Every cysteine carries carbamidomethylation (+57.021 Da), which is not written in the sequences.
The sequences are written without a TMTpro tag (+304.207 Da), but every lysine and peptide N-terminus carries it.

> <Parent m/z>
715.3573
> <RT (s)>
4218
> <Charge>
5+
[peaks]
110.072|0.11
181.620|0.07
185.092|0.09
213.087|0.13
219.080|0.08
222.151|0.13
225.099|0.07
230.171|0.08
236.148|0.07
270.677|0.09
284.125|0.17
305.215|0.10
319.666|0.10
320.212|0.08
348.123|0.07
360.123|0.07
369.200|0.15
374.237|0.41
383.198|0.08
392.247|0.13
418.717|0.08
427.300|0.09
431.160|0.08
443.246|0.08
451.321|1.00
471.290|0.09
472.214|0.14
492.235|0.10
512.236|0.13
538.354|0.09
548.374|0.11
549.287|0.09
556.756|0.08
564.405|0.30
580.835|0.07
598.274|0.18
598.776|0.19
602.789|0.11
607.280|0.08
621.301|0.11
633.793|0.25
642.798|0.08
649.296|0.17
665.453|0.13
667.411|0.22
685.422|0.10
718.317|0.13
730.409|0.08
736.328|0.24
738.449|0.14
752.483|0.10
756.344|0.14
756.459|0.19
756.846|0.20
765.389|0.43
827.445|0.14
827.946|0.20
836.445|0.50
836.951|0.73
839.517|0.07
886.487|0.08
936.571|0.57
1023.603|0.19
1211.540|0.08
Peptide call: S[Phospho]PPVAM[Oxidation]ETASTGMAAVPDALDHSPSSTLK
Assignment confidence: almost certain, 99%
PTMs: phosphorylation on S1 and oxidation on M6 | Formula: C137[13C]14H249N34[15N]4O54PS2 | Theoretical neutral mass: 3571.7436 Da | Share of listed intensity explained: 58% | Cleavages seen: 12 of 28 | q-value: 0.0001 | Protein: Reticulon-1 (Rtn1, Q8K0T0) | Observed mass: 3571.750 Da
Annotated peaks: 451.321 (y1+); 564.405 (y2+); 665.453 (y3+); 752.483 (y4+); 839.517 (y5+); 936.571 (y6+); 1023.603 (y7+); 580.835 (y8++); 730.409 (y11++); 836.445 (y13++); 472.214 (b1+); 765.389 (b4+); 827.445 (y13-H2O++); 471.290 (b2-H3PO4+); 667.411 (b4-H3PO4+); 738.449 (b5-H3PO4+); 185.092 (int. SP); 213.087 (int. PD); 219.080 (int. AM[Oxidation]); 225.099 (int. HS); 284.125 (int. PDA); 348.123 (int. AM[Oxidation]E); 512.236 (int. PDALD); 649.296 (int. PDALDH); 110.072 (imm(H)); 305.215 (intact tag); 827.946 (y13-H2O++ M+1); 836.951 (y13++ M+1)

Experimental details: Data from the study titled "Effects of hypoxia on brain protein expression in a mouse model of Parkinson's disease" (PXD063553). This sample is of Mus musculus origin. Sample conditions: strain: C57BL/6J; material: substantia nigra; extract: phosphopeptide enrichment (Fe-NTA); method: TMTpro multiplex, Orbitrap LC-MS/MS; mixed conditions: alpha-synuclein monomer or preformed fibril injection, normoxia (21% oxygen) or hypoxia (11% oxygen). Peptides were produced with trypsin as the protease. These are HCD spectra.